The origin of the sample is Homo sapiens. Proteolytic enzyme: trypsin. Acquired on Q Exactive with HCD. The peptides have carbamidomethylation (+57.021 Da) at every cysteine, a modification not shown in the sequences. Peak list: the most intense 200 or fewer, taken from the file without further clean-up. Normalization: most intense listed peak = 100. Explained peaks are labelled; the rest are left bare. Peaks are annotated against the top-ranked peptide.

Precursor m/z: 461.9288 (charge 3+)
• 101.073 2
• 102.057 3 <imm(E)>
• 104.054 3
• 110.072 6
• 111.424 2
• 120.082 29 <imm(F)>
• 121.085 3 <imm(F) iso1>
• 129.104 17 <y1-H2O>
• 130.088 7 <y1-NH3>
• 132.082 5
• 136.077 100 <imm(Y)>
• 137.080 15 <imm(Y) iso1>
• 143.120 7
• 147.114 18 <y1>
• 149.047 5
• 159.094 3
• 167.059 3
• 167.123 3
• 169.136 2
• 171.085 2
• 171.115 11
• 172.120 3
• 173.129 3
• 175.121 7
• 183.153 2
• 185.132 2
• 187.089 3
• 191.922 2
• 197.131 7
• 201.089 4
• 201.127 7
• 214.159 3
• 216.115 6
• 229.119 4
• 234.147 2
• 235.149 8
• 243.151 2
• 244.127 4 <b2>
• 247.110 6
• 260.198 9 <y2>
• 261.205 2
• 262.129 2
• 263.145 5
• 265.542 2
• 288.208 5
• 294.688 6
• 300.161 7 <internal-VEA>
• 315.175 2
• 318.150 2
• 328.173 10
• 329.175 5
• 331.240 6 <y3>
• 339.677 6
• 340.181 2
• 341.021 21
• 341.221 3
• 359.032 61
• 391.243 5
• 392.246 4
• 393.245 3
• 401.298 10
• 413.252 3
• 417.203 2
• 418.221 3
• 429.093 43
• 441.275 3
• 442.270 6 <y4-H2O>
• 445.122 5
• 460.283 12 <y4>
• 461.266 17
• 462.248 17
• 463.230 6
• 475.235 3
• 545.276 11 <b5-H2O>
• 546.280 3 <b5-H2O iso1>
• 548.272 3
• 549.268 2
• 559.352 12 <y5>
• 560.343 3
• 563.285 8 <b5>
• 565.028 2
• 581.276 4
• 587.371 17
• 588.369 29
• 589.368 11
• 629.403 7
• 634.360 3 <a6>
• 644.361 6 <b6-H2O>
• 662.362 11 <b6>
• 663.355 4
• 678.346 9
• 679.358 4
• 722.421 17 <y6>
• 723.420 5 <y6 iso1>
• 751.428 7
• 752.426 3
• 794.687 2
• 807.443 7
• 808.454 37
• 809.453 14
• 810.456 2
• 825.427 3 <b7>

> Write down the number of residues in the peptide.
A total of 12 residues.

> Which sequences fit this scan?
KDFATVYVEAIK
Certainty: 0.99

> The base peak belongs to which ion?
m/z 136.077 is identified as imm(Y), representing the immonium ion of tyrosine.

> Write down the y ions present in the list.
y1, y2, y3, y4, y5 and y6.